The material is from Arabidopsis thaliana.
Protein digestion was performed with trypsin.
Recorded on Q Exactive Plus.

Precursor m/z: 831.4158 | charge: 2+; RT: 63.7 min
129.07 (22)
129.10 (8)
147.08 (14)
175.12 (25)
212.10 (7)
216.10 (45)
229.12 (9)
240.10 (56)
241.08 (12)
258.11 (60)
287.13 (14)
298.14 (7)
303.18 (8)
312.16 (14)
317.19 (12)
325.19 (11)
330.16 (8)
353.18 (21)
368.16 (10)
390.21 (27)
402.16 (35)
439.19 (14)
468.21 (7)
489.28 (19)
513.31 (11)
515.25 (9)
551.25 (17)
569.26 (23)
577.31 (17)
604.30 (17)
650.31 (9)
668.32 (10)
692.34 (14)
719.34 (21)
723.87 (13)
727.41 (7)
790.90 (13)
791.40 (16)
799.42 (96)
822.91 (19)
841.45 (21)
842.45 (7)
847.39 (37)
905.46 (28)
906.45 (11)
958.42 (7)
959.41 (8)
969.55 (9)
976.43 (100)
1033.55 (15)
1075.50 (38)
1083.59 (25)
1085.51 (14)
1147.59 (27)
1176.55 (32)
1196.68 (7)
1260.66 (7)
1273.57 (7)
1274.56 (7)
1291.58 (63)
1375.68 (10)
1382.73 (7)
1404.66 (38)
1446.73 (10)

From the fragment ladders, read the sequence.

From precursor m/z 831.4158 and charge 2+, the neutral mass comes to 1660.817 Da.

y series, read from the C-terminus, starting from water plus a proton (19.018):
y1 175.12: +156.10 = R
y3 317.19: +142.07 = a gap consistent with A + A
y5 577.31: +260.12 = perhaps L/I + M(+15.99), or P + Y (order unknown)
y6 692.34: +115.03 = D
y7 791.40: +99.06 = V
y8 905.46: +114.06 = N
y9 1033.55: +128.09 = K
y10 1147.59: +114.04 = N
y11 1260.66: +113.07 = L/I
y12 1375.68: +115.02 = D
y13 1446.73: +71.05 = A
Step from the final y ion to the whole peptide (MH+): 215.09 = perhaps N + T, or Q + S (order unknown)

b series, reading in from the N-terminus, initial value a proton (1.007):
b2 216.10: +215.09 = perhaps N + T, or Q + S (order unknown)
b3 287.13: +71.03 = A
b4 402.16: +115.03 = D
b5 515.25: +113.09 = L/I
b? 1085.51: +570.26 = a gap (residues unknown)

What the steps support is {215.09}ADLNKNVD{260.12}{142.07}R; they leave the rest open. Read L as L or I.

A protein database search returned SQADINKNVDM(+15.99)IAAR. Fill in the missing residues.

- SQ: calculated 215.091, observed 215.09
- M(+15.99)I: calculated 260.119, observed 260.12
- AA: calculated 142.074, observed 142.07
The peptide's calculated mass is 1660.820 Da.

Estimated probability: 99%
Annotation:
- precursor-CH4SO++, 799.42
- b2+, 216.10
- b4+, 402.16
- y8+, 905.46
- y10+, 1147.59
- y1+, 175.12
- y10-CH4SO+, 1083.59
- y8-CH4SO+, 841.45
- precursor-NH3++, 822.91
- y5+, 577.31
- y7+, 791.40
- y9+, 1033.55
- y6+, 692.34
- b10+, 1085.51
- b3+, 287.13
- y13++, 723.87
- y3+, 317.19
- y5-CH4SO+, 513.31
- y12+, 1375.68
- y13+, 1446.73
- y9-CH4SO+, 969.55
- b5+, 515.25
- y11+, 1260.66
- y7-CH4SO+, 727.41
- y11-CH4SO+, 1196.68
Probably mixed in: EQIDTVEQDDVSQR, charge 2, m/z 831.39; its peaks: b2+ 258.11, y2+ 303.18, y3+ 390.21, y4+ 489.28, y5+ 604.30, y7+ 847.39, y8+ 976.43, y9+ 1075.50, y10+ 1176.55, y11+ 1291.58, y12+ 1404.66